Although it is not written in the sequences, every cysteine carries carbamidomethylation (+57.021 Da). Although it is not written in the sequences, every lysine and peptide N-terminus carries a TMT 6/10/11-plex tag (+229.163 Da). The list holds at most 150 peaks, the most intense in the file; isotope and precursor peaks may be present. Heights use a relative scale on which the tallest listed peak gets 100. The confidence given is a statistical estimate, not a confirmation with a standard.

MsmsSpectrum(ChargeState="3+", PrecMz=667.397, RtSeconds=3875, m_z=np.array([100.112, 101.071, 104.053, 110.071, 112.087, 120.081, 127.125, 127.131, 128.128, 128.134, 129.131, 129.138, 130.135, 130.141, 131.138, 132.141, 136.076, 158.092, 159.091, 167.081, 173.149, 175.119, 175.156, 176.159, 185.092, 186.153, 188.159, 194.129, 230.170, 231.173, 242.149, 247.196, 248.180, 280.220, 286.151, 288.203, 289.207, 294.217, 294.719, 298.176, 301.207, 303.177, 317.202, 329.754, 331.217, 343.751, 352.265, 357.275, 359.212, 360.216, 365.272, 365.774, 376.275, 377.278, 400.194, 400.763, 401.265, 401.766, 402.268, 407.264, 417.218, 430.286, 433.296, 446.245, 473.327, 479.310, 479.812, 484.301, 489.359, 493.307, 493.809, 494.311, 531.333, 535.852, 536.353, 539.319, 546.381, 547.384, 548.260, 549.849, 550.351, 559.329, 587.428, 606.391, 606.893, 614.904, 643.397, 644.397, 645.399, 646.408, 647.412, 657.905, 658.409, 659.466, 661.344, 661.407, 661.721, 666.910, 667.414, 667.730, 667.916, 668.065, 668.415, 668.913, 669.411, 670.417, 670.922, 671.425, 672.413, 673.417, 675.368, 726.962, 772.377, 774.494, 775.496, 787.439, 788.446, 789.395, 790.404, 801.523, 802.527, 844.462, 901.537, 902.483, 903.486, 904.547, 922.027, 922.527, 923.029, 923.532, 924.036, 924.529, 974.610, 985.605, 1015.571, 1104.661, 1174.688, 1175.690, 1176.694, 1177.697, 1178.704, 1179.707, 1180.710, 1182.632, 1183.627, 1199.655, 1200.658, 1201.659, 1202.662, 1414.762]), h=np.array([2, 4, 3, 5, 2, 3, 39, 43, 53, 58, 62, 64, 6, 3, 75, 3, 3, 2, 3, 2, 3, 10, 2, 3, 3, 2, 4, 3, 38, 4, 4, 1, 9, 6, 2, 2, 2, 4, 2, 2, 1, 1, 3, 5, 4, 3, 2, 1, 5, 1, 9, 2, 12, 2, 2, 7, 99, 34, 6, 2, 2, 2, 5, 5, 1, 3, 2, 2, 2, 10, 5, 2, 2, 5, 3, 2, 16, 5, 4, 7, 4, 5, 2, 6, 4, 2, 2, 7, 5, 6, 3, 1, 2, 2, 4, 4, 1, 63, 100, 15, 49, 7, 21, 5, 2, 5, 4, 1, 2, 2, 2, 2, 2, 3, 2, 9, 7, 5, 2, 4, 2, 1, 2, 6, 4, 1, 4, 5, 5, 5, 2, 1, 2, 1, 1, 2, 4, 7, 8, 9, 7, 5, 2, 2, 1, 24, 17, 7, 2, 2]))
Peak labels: imm Q 101.071 | imm M 104.053 | imm R-NH3 112.087 | reporter 127.125 | reporter 127.131 | reporter 128.128 | reporter 128.134 | reporter 129.131 | reporter 129.138 | reporter 130.135 | reporter 130.141 | reporter 131.138 | reporter M+1 132.141 | y1-NH3 158.092 | int. PS-H2O 167.081 | y1 175.119 | int. PS 185.092 | tag ion 230.170 | tag ion M+1 231.173 | int. LQ 242.149 | y2-NH3 286.151 | b1^2+ 294.217 | b1^2+ M+1 294.719 | int. PSI 298.176 | y2 303.177 | b2^2+ 343.751 | y3-NH3 400.194 | b3^2+ 401.265 | b3^2+ M+1 401.766 | b3^2+ M+2 402.268 | y3 417.218 | b5-H2O^2+ 484.301 | b5^2+ 493.307 | b5^2+ M+1 493.809 | b5^2+ M+2 494.311 | int. PSILQ 539.319 | y4 548.260 | b6^2+ 549.849 | b6^2+ M+1 550.351 | b1 587.428 | b7^2+ 606.391 | b7^2+ M+1 606.893 | y5 661.344 | precursor-NH3^3+ 661.721 | b8^2+ 670.417 | b8^2+ M+1 670.922 | b8^2+ M+2 671.425 | b9^2+ 726.962 | y6-NH3 772.377 | y6 789.395 | y6 M+1 790.404 | b3 801.523 | b3 M+1 802.527 | y7 902.483 | y7 M+1 903.486 | b5 985.605 | y8 1015.571 | y10-NH3 1182.632 | y10-NH3 M+1 1183.627 | y10 1199.655 | y10 M+1 1200.658 | y10 M+2 1201.659 | y10 M+3 1202.662
Proposed sequence: KVDPSILQIMNQR (very high)
Chemical formula: C82[13C]8H156N22[15N]2O24S
Backbone bonds with an ion: 11 of 12
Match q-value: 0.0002
Organism: Oreochromis niloticus
Measured neutral mass: 1999.169 Da
Order taken from the database: P4-S5

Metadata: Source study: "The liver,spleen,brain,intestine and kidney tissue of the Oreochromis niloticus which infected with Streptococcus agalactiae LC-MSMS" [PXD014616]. Sample: Oreochromis niloticus niloticus. The sample: fraction: 10. Protease: trypsin. Spectra were acquired by HCD fragmentation; the instrument was Q Exactive.